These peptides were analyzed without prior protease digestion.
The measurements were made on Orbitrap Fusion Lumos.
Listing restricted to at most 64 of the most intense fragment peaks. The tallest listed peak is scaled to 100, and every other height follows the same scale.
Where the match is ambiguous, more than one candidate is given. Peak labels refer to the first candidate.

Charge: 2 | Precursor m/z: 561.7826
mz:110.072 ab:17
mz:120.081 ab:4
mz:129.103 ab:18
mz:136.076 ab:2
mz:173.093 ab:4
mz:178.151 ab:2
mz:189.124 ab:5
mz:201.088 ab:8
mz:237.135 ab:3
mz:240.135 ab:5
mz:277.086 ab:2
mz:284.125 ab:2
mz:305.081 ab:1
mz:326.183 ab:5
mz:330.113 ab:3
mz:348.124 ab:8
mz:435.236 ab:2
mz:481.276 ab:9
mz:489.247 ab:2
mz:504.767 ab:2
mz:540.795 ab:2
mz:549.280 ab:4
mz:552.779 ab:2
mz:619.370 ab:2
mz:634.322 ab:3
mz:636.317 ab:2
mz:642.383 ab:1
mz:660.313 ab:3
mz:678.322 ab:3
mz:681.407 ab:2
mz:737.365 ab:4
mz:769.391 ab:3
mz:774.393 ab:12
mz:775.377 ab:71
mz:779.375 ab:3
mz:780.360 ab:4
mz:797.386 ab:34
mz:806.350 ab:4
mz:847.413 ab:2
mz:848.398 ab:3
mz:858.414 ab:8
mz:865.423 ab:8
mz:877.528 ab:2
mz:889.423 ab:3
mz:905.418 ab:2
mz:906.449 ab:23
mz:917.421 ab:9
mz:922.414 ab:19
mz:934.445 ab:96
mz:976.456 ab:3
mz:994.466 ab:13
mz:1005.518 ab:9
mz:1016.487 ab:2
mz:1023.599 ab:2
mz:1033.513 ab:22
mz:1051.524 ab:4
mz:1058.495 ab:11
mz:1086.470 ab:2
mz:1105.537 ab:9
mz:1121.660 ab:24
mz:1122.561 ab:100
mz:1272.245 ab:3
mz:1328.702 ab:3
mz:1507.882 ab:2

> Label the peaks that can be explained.
110.072 immonium H; 120.081 immonium F; 136.076 immonium Y; 189.124 y2; 240.135 b2-18; 326.183 y3; 489.247 y4; 552.779 parent-18^2+; 634.322 b5; 636.317 y5; 737.365 y6; 769.391 a6; 779.375 b6-18; 780.360 b6-17; 797.386 b6; 847.413 y7-18; 848.398 y7-17; 865.423 y7; 906.449 a7; 917.421 b7-17; 934.445 b7; 976.456 y8-18; 994.466 y8; 1005.518 a8; 1016.487 b8-17; 1033.513 b8; 1122.561 parent

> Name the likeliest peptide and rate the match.
KEQTFYHVA - almost certain, 99%

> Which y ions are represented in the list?
y2, y3, y4, y5, y6, y7 and y8.

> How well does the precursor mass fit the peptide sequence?
The calculated m/z comes out at 561.7826, for an error of +0.1 ppm.